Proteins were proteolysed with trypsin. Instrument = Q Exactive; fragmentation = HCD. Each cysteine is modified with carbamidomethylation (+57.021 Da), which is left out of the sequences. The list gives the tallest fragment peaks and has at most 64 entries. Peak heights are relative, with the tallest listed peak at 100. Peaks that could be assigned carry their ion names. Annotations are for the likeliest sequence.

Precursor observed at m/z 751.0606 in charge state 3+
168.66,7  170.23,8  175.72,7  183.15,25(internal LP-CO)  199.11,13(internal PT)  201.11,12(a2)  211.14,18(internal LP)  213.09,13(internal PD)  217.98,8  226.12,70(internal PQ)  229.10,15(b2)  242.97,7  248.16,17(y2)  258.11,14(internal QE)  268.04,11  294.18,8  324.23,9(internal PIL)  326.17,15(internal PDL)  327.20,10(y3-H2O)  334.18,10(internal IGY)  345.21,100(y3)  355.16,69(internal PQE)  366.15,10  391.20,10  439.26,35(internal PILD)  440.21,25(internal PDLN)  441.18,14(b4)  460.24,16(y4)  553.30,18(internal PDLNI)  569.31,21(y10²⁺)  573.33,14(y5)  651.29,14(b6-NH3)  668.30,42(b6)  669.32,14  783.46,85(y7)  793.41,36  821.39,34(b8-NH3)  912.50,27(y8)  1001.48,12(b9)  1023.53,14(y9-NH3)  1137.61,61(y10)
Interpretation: PMPDLNIGYLPQEPILDPTK (99%)
Modified residues: none; Calculated monoisotopic mass: 2250.1606 Da; Precursor error: -0.3 ppm; Matched intensity: 87%; Bond coverage: 11 of 19